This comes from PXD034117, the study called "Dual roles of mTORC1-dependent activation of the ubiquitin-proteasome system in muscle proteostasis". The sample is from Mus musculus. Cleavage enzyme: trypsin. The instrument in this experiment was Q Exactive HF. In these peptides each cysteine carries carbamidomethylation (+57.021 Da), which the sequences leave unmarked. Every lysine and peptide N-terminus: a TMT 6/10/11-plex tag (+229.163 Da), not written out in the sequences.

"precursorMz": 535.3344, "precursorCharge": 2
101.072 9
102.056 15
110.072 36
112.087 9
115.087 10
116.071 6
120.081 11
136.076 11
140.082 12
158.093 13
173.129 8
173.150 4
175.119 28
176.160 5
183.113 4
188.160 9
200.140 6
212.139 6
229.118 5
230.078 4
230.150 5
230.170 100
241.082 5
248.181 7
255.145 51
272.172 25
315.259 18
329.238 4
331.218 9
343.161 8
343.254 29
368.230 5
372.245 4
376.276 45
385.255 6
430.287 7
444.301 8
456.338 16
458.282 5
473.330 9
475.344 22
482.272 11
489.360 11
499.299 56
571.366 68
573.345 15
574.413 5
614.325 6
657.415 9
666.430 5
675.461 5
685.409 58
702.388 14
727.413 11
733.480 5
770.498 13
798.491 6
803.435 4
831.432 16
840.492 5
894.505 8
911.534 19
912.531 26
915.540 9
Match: LLDNLPR, probability 0.50 / LLDNIPR, probability 0.50
These differ only by I and L, which have the same mass.
Measured neutral mass: 1068.654 Da
Peaks accounted for (first sequence):
112.09  imm R-NH3
158.09  y1-NH3
175.12  y1
229.12  internal LD
230.08  internal DN
230.17  tag ion
255.15  y2-NH3
272.17  y2
315.26  a1
343.16  internal LDN
343.25  b1
368.23  y3-NH3
385.26  y3
456.34  b2
482.27  y4-NH3
499.30  y4
571.37  b3
614.33  y5
657.42  a4
685.41  b4
727.41  y6
770.50  a5
798.49  b5